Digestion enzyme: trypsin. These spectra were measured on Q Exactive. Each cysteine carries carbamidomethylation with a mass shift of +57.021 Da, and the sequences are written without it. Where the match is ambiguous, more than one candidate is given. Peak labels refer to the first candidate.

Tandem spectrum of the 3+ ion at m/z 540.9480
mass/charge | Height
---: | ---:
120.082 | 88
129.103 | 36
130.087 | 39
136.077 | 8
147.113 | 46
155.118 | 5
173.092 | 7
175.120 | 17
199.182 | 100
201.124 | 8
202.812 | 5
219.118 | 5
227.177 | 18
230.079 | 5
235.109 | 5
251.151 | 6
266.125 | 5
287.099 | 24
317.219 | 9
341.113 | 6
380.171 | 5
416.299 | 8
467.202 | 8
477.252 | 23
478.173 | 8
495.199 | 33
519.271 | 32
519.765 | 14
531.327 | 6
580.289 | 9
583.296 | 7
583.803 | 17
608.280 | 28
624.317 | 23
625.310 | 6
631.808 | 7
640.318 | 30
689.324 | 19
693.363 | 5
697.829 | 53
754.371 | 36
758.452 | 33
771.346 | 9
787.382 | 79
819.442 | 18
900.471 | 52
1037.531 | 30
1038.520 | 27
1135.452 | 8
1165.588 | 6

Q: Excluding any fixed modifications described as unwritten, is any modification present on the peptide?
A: No modification to report.

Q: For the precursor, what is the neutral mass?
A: It comes to 1619.822 Da, via (m/z − 1.00728) × 3.

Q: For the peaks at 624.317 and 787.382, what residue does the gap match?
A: For a gap of 163.065, the match is tyrosine (Y), with residue mass 163.063.

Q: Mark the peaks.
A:
147.113: y1 +K
317.219: y3 +GL
477.252: y4 +C
624.317: y5 +F
787.382: y6 +Y
900.471: y7 +I
1037.531: y8 +H
519.271: y8^2
1165.588: y10 +GA
583.296: y10^2
640.318: y11^2 +N
697.829: y12^2 +D
754.371: y13^2 +L
227.177: b2 +LL
129.103: y1-H2O
130.087: y1-NH3
631.808: y11-NH3^2
689.324: y12-NH3^2
199.182: a2
230.079: internal-DN
251.151: internal-HI
266.125: internal-GAH
287.099: internal-DNG
380.171: internal-NGAH
120.082: imm(F)
136.077: imm(Y)

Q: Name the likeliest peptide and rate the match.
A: LLDNGAHIYFCGLK
Confidence: 0.99

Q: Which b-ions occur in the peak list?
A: b2.

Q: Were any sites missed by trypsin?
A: It has none.